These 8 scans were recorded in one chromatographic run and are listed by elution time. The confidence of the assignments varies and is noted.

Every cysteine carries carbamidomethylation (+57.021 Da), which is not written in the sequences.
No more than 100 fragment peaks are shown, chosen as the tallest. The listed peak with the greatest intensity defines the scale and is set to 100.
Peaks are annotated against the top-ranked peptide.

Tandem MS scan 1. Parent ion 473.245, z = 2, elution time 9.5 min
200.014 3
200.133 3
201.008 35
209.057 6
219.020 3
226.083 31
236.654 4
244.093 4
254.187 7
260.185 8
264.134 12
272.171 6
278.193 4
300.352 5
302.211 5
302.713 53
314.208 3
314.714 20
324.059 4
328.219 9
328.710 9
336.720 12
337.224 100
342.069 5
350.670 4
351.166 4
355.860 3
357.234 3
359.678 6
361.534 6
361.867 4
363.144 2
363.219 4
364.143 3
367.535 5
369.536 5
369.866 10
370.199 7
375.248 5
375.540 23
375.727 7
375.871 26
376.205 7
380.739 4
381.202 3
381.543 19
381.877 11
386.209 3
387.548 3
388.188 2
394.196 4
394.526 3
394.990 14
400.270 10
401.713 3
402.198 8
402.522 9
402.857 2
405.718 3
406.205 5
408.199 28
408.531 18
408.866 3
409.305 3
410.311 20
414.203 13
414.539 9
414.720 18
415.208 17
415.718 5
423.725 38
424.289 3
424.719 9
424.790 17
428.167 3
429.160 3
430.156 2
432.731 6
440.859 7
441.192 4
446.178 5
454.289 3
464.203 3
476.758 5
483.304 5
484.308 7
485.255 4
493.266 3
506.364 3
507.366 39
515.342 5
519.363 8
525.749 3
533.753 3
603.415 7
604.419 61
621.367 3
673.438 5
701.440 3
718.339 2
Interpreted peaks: no ion series assigned
Assignment: no confident match

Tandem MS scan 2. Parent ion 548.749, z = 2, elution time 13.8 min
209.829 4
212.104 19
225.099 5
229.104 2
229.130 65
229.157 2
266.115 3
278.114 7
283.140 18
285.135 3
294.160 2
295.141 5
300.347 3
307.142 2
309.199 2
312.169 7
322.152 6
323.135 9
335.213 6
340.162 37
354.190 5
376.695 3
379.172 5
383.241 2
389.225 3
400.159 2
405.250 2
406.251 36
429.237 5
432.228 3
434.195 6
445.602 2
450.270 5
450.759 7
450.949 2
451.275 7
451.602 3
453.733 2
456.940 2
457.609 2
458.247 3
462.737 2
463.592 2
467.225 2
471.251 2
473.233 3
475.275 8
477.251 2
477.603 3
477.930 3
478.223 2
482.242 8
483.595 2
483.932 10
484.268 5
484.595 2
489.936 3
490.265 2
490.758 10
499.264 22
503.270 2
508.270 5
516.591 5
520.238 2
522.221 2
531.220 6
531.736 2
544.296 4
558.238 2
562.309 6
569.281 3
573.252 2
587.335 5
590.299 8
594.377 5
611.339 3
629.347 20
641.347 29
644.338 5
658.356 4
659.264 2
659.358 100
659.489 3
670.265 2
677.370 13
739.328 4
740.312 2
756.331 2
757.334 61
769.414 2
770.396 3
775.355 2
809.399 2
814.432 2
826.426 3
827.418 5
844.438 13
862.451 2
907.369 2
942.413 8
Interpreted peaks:
y2 +QR[Label:13C(6)]	309.199
y3 +P	406.251
y4 +S[Phospho]	573.252
y6 +PS	757.334
y6²⁺	379.172
y8 +GQ	942.413
y9²⁺ +P	520.238
b3 +GPG	212.104
b4 +Q	340.162
y3-NH3	389.225
y4-H3PO4	475.275
y5-H3PO4	562.309
y6-H3PO4	659.358
y6-H2O	739.328
y6-NH3	740.312
y7-H2O²⁺	434.195
y8-H3PO4	844.438
y9-H3PO4²⁺	471.251
b4-H2O	322.152
b4-NH3	323.135
a4	312.169
int PGQ	283.140
int PGQPS	467.225
Assignment: GPGQPSS[Phospho]PQR[Label:13C(6)] [99%]
Modifications: phosphorylation on S7 and a heavy SILAC label on R10 | Molecular formula: C35[13C]6H68N15O18P | Cleavages seen: 7 of 9

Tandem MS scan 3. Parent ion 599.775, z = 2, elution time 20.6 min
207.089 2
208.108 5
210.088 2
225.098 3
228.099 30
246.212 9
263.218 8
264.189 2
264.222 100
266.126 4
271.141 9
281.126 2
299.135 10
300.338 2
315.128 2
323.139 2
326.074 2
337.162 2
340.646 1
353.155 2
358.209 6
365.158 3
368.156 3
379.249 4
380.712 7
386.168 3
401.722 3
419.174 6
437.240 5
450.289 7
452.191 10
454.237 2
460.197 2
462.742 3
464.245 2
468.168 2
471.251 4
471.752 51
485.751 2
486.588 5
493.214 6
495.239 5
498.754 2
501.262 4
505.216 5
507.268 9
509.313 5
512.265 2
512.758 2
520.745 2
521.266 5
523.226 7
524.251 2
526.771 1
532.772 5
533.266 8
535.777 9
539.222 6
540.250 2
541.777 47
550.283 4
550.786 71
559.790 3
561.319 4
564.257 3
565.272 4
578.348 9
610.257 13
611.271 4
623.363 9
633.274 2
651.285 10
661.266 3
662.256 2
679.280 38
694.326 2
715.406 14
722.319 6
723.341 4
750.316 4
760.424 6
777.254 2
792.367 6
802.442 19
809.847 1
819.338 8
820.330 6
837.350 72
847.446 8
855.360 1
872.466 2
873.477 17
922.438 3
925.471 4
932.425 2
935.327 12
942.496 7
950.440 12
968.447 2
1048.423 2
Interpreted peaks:
y2 +IK[Label:2H(4)]	264.222
y3 +D	379.249
y4 +A	450.289
y5 +Q	578.348
y6 +H	715.406
y6²⁺	358.209
y7 +S	802.442
y7²⁺	401.722
y8 +A	873.477
y8²⁺	437.240
y9²⁺ +S[Phospho]	520.745
b3 +SAS[Phospho]	326.074
b9	935.327
b9²⁺	468.168
b10 +I	1048.423
y2-H2O	246.212
y5-NH3	561.319
y9-H3PO4	942.496
y9-H3PO4²⁺	471.752
y10-H3PO4²⁺	507.268
b3-H3PO4	228.099
b4-H3PO4	299.135
b5-H3PO4	386.168
b6-H3PO4	523.226
b7-H3PO4	651.285
b8-H3PO4	722.319
b9-H3PO4	837.350
b9-H3PO4²⁺	419.174
b10-H3PO4	950.440
precursor-H3PO4²⁺	550.786
int SH-H2O	207.089
int SH	225.098
int HQ	266.126
int HQA	337.162
int SHQ	353.155
int HQAD	452.191
Assignment: SAS[Phospho]ASHQADIK[Label:2H(4)] [99%]
Modifications: phosphorylation on S3 and a SILAC label on K11 | Molecular formula: C45H72[2H]4N15O21P | Cleavages seen: 9 of 10

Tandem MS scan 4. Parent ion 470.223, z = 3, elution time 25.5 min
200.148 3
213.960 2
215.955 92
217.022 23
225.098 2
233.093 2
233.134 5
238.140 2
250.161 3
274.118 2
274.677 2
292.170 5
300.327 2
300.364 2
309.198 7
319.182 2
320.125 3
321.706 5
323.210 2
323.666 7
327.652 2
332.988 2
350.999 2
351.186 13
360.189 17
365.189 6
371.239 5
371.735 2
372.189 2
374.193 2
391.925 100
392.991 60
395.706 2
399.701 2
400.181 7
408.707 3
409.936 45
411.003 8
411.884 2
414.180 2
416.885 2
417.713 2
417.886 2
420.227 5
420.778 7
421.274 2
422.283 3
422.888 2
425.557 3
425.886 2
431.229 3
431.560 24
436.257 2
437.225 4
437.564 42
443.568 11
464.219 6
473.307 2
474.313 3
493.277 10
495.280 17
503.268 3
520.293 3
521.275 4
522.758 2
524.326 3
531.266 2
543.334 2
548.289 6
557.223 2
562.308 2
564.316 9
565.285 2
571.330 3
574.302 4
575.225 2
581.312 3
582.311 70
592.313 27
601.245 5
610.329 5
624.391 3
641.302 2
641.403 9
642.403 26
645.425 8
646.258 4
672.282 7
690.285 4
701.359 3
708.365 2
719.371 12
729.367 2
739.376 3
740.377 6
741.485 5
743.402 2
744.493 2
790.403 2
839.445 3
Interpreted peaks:
y2 +QR[Label:13C(6)]	309.198
y3 +W	495.280
y4 +S	582.311
y5 +H	719.371
y5²⁺	360.189
y6 +A	790.403
y6²⁺	395.706
b2 +SR[Label:13C(6)]	250.161
b6	690.285
b7²⁺ +H	414.180
y2-NH3	292.170
y4-NH3	565.285
y5-H2O	701.359
y5-H2O²⁺	351.186
y7-H2O²⁺	437.225
y9-H3PO4²⁺	531.266
b2-NH3	233.134
b3-H3PO4	319.182
b4-H3PO4	420.227
b5-H3PO4	521.275
b5-H2O	601.245
b6-H3PO4	592.313
b6-H2O	672.282
b7-H3PO4	729.367
b7-H3PO4²⁺	365.189
b8-H3PO4²⁺	408.707
precursor-H3PO4³⁺	437.564
precursor-H2O³⁺	464.219
Assignment: SR[Label:13C(6)]S[Phospho]TTAHSWQR[Label:13C(6)] [70%]; alternatively SR[Label:13C(6)]ST[Phospho]TAHSWQR[Label:13C(6)] [15%]; alternatively SR[Label:13C(6)]STT[Phospho]AHSWQR[Label:13C(6)] [15%]

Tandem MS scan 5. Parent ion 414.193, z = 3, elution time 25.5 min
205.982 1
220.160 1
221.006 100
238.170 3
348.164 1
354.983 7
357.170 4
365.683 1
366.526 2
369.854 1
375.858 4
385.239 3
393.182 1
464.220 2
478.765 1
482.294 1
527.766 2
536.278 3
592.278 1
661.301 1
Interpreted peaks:
y2 +SK[Label:2H(4)]	238.170
y3 +F	385.239
y4 +P	482.294
b4	464.220
b5 +Q	592.278
y2-H2O	220.160
y8-H3PO4²⁺	478.765
y9-H3PO4²⁺	536.278
b6-H3PO4	661.301
Assignment: ADR[Label:13C(6)]DQS[Phospho]PFSK[Label:2H(4)] [90%]
Modifications: a heavy SILAC label on R3, phosphorylation on S6 and a SILAC label on K10 | Molecular formula: C42[13C]6H72[2H]4N15O21P | Cleavages seen: 5 of 9

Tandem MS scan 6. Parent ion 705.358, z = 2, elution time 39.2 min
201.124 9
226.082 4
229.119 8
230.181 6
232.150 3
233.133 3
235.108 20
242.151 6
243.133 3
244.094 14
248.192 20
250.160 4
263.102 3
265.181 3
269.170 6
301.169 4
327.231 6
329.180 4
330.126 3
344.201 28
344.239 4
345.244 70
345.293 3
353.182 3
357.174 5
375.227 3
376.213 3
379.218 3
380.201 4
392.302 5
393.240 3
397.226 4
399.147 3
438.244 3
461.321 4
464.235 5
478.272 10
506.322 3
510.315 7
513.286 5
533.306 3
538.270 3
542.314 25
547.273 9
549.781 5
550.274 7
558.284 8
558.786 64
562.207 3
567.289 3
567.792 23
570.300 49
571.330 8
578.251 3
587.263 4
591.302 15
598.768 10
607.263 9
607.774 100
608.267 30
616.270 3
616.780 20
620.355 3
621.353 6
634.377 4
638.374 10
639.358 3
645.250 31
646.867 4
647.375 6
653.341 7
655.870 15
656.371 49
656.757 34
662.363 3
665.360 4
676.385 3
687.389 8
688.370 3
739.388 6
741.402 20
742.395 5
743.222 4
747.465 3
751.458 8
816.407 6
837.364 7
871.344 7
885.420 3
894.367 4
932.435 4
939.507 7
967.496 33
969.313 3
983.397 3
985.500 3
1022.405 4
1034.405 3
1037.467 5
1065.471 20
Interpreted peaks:
y2 +PK[Label:2H(4)]	248.192
y3 +P	345.244
y10²⁺	591.302
b2 +ID	229.119
b4 +SR[Label:13C(6)]	478.272
b9	1065.471
y2-H2O	230.181
y3-H2O	327.231
y10-H3PO4²⁺	542.314
b7-H3PO4	741.402
b9-H3PO4	967.496
a2	201.124
precursor-H3PO4²⁺	656.371
Assignment: IDSR[Label:13C(6)]PPS[Phospho]PEPPK[Label:2H(4)] [70%]

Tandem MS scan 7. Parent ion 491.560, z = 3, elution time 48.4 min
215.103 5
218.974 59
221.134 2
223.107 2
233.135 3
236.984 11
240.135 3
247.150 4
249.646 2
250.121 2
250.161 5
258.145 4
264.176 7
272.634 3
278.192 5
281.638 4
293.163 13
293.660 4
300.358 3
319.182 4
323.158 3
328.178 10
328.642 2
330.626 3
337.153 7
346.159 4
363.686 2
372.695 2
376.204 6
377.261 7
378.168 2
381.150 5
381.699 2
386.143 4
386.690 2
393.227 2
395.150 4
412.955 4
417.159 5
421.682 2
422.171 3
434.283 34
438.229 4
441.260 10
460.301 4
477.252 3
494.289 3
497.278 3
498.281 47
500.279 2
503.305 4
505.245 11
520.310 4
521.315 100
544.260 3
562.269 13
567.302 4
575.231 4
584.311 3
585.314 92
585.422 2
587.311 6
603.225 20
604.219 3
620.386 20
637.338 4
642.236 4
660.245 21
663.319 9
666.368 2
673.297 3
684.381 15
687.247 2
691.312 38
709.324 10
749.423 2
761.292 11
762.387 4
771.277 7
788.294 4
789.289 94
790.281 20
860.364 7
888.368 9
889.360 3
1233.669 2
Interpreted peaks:
y2 +M[Oxidation]R[Label:13C(6)]	328.178
y3 +L	441.260
y3²⁺	221.134
y4 +G	498.281
y4²⁺	249.646
y5 +S	585.314
y5²⁺	293.163
y6 +V	684.381
b2 +SR[Label:13C(6)]	250.161
b3 +S[Phospho]	417.159
b5 +GE	603.225
b6 +G	660.245
b6²⁺	330.626
b7 +E	789.289
b7²⁺	395.150
b8 +V	888.368
y2-CH4SO	264.176
y3-CH4SO	377.261
y4-CH4SO	434.283
y5-CH4SO	521.315
y5-H2O	567.302
y6-CH4SO	620.386
y6-H2O	666.368
y7-CH4SO	749.423
b2-NH3	233.135
b3-H3PO4	319.182
b4-H3PO4	376.204
b5-H3PO4	505.245
b6-H3PO4	562.269
b6-H2O	642.236
b6-H3PO4²⁺	281.638
b7-H3PO4	691.312
b7-H2O	771.277
b7-H3PO4²⁺	346.159
b7-H2O²⁺	386.143
a5	575.231
a7	761.292
a8	860.364
int SGL-H2O	240.135
int SGL	258.145
Assignment: SR[Label:13C(6)]S[Phospho]GEGEVSGLM[Oxidation]R[Label:13C(6)] [98%]
Modifications: a heavy SILAC label on R2, phosphorylation on S3, oxidation on M12 and a heavy SILAC label on R13 | Molecular formula: C41[13C]12H94N19O25PS | Cleavages seen: 9 of 12

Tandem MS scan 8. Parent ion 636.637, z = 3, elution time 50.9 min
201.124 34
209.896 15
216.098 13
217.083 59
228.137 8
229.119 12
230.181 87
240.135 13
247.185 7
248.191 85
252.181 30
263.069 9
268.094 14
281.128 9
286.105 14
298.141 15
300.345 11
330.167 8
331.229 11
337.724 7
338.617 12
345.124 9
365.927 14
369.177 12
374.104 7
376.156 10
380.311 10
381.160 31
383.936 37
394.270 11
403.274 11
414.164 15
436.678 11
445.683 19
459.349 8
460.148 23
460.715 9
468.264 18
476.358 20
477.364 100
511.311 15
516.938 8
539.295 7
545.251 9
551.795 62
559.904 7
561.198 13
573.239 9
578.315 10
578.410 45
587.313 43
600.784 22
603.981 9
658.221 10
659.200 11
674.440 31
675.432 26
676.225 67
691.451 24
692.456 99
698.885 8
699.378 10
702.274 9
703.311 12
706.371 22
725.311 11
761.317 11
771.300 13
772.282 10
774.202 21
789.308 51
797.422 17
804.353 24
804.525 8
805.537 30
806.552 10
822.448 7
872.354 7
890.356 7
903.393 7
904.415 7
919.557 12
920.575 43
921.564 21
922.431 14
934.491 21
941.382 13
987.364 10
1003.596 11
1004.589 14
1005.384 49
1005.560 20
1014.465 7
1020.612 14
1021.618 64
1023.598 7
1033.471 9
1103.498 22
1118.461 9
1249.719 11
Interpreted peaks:
y2 +PK[Label:2H(4)]	248.191
y3 +K[Label:2H(4)]	380.311
y4 +P	477.364
y5 +T	578.410
y6 +N	692.456
y7 +I	805.537
y7²⁺	403.274
y8 +D	920.575
y9 +T	1021.618
y9²⁺	511.311
y11 +DI	1249.719
y12²⁺ +M[Oxidation]	698.885
b2 +SE	217.083
b6	774.202
y2-H2O	230.181
y6-H2O	674.440
y6-NH3	675.432
y6-H2O²⁺	337.724
y7-H2O²⁺	394.270
y9-H2O	1003.596
y9-NH3	1004.589
y14-H3PO4²⁺	797.422
b3-H3PO4	286.105
b4-H3PO4	414.164
b5-H3PO4	561.198
b6-H3PO4	676.225
b7-H3PO4	789.308
b8-H3PO4	890.356
b9-H3PO4	1005.384
b10-H3PO4	1118.461
precursor-H3PO4³⁺	603.981
int DI-CO	201.124
int NT	216.098
int IN	228.137
int DI	229.119
int M[Oxidation]D	263.069
int DIT	330.167
int TPK[Label:2H(4)]	331.229
int M[Oxidation]DI	376.156
Assignment: SES[Phospho]QM[Oxidation]DITDINTPK[Label:2H(4)]PK[Label:2H(4)] [90%]; alternatively S[Phospho]ESQM[Oxidation]DITDINTPK[Label:2H(4)]PK[Label:2H(4)] [5%]
Modifications: phosphorylation on S3, oxidation on M5, a SILAC label on K14 and a SILAC label on K16 | Molecular formula: C75H119[2H]8N20O33PS | Cleavages seen: 12 of 15

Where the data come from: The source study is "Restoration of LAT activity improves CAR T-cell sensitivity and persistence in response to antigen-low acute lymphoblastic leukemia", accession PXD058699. The sample material stems from Homo sapiens. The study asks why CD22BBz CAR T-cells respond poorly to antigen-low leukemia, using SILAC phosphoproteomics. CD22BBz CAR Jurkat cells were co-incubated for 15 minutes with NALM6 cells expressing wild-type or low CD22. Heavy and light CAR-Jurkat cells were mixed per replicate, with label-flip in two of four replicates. The sample: strain: Jurkat (CD22BBz CAR clone) co-incubated with NALM6; material: cells; time: 15 min co-incubation; extract: phosphopeptides (TiO2 and Fe-NTA enrichment); fraction: high pH fraction 11. Peptides were produced with trypsin as the protease. The fragmentation method was HCD, and the measurements were made on Q Exactive HF-X.